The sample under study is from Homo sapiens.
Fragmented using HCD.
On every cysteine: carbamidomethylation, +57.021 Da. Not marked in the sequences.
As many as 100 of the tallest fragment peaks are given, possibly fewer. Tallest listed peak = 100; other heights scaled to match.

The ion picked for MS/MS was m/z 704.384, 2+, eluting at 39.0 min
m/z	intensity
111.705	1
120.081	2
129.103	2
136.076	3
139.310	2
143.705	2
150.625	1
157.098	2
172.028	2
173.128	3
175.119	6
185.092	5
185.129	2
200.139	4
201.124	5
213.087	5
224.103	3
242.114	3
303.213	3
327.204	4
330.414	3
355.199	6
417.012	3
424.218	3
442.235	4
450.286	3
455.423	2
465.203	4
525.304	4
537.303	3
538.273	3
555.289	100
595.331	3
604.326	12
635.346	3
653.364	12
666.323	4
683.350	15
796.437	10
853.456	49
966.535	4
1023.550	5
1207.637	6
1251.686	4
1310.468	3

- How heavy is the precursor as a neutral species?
  1406.753 Da, from (m/z − 1.00728) × 2.

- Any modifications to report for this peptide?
  Modifications to report: none.

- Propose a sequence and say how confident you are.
  LSPSGLGLQPGPER (near certain)

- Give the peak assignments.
  555.289  y5
853.456  y8
683.350  y6
604.326  y12 2+
796.437  y7
1207.637  y12
175.119  y1
355.199  int(PSGL)
1023.550  y10
185.092  int(SP)
201.124  b2
966.535  y9
666.323  y6-NH3
525.304  int(PSGLGL)
442.235  b5
537.303  b6-H2O
424.218  b5-H2O
242.114  int(PSG)
224.103  int(PSG-H2O)
595.331  y12-H2O 2+
173.128  a2
157.098  int(SP-CO)

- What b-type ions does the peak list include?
  b2 and b5.

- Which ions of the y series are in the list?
  y1, y5, y6, y7, y8, y9, y10 and y12.

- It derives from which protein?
  Rho GTPase-activating protein 44 (ARHGAP44, Q17R89), residues 573 to 586.